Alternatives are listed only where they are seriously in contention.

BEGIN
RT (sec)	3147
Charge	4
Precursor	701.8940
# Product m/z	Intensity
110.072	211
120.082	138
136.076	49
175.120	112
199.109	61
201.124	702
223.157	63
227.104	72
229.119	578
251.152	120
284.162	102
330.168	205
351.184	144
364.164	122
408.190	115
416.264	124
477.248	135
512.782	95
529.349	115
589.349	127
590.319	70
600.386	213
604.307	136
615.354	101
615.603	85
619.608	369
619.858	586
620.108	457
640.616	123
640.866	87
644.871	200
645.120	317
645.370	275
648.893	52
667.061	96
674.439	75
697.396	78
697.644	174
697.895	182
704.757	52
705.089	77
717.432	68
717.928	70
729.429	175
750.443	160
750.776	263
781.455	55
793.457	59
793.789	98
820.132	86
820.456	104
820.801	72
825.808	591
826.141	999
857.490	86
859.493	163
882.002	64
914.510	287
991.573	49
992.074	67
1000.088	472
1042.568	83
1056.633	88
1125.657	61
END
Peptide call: DLTPEHLPLLRNILHQGQEAILQR - 99%
Modifications: none
Calculated monoisotopic mass: 2803.5457 Da
Error: +0.4 ppm
Matched intensity: 84%
Bond coverage: 15 of 23
Protein: m7GpppX diphosphatase (DCPS, Q96C86)
Position in protein: 232-255
Stretches of unproven order: D1-L2, P8-L14, L22-Q23
Ions assigned:
- 110.072: Imm-H
- 175.120: y1
- 199.109: int. TP
- 201.124: a2
- 223.157: int. HL-CO
- 227.104: int. PE
- 229.119: b2
- 251.152: int. HL
- 330.168: b3
- 364.164: int. PEH
- 416.264: y3
- 477.248: int. PEHL
- 512.782: y9-H2O 2+
- 529.349: y4
- 590.319: y10 2+
- 600.386: y5
- 619.608: y21 4+
- 619.858: y21 4+ 13C
- 620.108: y21 4+ 13C2
- 644.871: y22 4+
- 645.120: y22 4+ 13C
- 645.370: y22 4+ 13C2
- 667.061: y17 3+
- 697.396: parent-H2O 4+
- 697.644: parent-NH3 4+
- 697.895: parent-NH3 4+ 13C
- 704.757: y18 3+
- 705.089: y18 3+ 13C
- 729.429: y6
- 750.443: y19 3+
- 750.776: y19 3+ 13C
- 793.457: y20 3+
- 793.789: y20 3+ 13C
- 825.808: y21 3+
- 826.141: y21 3+ 13C
- 857.490: y7
- 859.493: y22 3+
- 882.002: b15 2+
- 914.510: y8
- 991.573: y17-NH3 2+
- 992.074: y17-NH3 2+ 13C
- 1000.088: y17 2+
- 1042.568: y9
- 1056.633: y18 2+

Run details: Sample origin: Homo sapiens. The proteins had been digested by trypsin. Fragmentation was done with HCD.